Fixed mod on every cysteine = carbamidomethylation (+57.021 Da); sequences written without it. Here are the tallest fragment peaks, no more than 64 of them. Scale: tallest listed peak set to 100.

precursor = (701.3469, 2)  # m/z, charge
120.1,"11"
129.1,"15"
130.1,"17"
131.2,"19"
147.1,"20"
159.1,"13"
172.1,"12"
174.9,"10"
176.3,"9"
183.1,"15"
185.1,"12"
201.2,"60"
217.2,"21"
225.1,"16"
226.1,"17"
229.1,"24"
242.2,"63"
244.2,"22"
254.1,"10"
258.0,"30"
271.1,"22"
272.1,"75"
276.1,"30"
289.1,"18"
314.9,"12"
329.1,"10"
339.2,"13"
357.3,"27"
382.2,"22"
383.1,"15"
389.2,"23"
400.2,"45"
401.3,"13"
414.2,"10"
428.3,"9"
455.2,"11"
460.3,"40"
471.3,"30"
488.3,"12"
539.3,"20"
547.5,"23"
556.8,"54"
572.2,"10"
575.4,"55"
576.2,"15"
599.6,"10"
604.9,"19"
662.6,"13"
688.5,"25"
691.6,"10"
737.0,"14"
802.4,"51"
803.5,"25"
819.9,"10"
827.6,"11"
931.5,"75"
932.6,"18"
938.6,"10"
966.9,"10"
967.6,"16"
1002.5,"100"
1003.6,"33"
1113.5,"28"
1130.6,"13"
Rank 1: [+43.0058]-DLQAENLDALEK (prob. 80%)
Observed mass: 1400.679 Da
Peak identities: 129.1 (y1-H2O+), 130.1 (y1-NH3+), 147.1 (y1+), 159.1 (b1+), 244.2 (a2+), 254.1 (b2-H2O+), 272.1 (b2+), 276.1 (y2+), 382.2 (b3-H2O+), 389.2 (y3+), 400.2 (b3+), 401.3 (b3+ iso1), 460.3 (y4+), 471.3 (b4+), 556.8 (y10-H2O++), 572.2 (a5+), 575.4 (y5+), 576.2 (y5+ iso1), 802.4 (y7+), 803.5 (y7+ iso1), 931.5 (y8+), 932.6 (y8+ iso1), 1002.5 (y9+), 1003.6 (y9+ iso1), 1113.5 (y10-NH3+), 1130.6 (y10+)

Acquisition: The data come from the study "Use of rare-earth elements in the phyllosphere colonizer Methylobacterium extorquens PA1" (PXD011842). In terms of species, the sample is from Methylorubrum extorquens PA1. Conditions of this sample: strain: PA1; material: bacterial cells. The digestion used trypsin. Run on Orbitrap Fusion, fragmented with HCD. Fragment tolerance: 0.5 m/z.